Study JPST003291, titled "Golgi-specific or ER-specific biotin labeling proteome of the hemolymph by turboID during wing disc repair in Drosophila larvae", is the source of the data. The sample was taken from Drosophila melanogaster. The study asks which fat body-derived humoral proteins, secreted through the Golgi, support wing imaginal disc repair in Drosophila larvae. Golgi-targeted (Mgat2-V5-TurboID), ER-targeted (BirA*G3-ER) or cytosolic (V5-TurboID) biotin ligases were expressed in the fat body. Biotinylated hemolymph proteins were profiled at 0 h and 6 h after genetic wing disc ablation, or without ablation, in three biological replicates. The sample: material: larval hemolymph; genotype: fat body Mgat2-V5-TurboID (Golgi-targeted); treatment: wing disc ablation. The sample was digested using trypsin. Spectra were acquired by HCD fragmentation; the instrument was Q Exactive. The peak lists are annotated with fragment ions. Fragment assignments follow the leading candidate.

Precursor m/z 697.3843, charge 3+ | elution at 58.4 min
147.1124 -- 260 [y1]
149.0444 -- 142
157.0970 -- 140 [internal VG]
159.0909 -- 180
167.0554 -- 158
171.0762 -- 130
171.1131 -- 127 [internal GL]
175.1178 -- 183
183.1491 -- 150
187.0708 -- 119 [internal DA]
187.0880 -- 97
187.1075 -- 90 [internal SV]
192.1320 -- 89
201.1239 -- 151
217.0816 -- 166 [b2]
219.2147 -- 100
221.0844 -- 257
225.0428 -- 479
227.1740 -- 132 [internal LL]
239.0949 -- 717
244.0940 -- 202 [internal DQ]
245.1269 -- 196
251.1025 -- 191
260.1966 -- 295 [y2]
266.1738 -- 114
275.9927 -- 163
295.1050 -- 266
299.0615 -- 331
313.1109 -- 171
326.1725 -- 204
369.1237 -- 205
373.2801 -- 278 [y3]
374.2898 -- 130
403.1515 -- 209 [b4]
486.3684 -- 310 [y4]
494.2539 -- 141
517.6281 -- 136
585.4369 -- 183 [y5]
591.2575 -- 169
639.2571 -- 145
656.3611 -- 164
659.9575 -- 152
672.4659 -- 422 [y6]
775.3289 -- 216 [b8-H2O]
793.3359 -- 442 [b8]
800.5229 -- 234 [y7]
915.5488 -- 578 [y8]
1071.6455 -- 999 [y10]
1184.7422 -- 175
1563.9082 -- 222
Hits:
1. TDADSFVGLLGVDQSVLLLK [0.99]
Calculated mass: 2089.1307 Da; Precursor error: +0.2 ppm; Share of listed intensity explained: 47%; Bond coverage: 12 of 19